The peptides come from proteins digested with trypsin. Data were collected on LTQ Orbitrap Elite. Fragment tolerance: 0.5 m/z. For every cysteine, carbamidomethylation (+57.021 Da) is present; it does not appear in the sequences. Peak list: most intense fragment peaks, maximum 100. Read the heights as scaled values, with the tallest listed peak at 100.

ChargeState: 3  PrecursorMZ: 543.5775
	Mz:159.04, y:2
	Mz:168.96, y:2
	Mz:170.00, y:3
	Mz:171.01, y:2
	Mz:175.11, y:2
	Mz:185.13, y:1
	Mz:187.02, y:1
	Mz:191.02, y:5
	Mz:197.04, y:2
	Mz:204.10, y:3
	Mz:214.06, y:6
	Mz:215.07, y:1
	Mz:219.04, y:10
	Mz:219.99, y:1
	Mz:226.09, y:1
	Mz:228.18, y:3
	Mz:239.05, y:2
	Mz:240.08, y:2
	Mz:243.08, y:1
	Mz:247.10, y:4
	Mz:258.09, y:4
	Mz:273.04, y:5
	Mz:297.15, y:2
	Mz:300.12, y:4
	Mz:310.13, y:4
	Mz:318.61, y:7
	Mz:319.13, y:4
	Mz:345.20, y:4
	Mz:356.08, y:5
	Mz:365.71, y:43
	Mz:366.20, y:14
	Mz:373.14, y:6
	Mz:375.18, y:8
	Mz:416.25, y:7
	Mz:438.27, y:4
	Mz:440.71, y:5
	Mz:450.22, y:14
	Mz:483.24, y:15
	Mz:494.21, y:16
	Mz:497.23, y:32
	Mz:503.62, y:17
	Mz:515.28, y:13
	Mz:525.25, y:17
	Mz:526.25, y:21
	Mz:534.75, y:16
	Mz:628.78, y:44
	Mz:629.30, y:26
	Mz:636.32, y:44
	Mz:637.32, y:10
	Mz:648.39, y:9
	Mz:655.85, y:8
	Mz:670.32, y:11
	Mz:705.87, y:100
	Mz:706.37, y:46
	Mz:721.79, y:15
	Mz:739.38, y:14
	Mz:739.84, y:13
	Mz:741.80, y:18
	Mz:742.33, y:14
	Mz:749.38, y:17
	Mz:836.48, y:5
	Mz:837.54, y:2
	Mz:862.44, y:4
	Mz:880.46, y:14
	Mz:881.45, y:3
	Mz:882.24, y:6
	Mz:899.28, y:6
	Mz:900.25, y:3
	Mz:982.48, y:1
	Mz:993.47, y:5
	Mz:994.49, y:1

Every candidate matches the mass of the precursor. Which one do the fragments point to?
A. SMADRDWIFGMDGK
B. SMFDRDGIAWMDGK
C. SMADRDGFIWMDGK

Best fit: C
Matched fragment ions of the b and y series: 11 for A, 14 for B and 18 for C.

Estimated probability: 0.99
Fragment ions: y12 2+ at 705.87, y5 at 636.32, b9 2+ at 497.23, b13 2+ at 741.80, y6 at 749.38, y9 2+ at 534.75, b8 at 880.46, y4 at 450.22, y11 2+ at 670.32, y5 iso1 at 637.32, b2 at 219.04, a6 at 648.39, y6 2+ at 375.18, b11 2+ at 655.85, a2 at 191.02, b8 2+ at 440.71, b9 at 993.47, y3 at 319.13, b8-H2O at 862.44, y2 at 204.10, b8 iso1 at 881.45, immonium W at 159.04, b9 iso1 at 994.49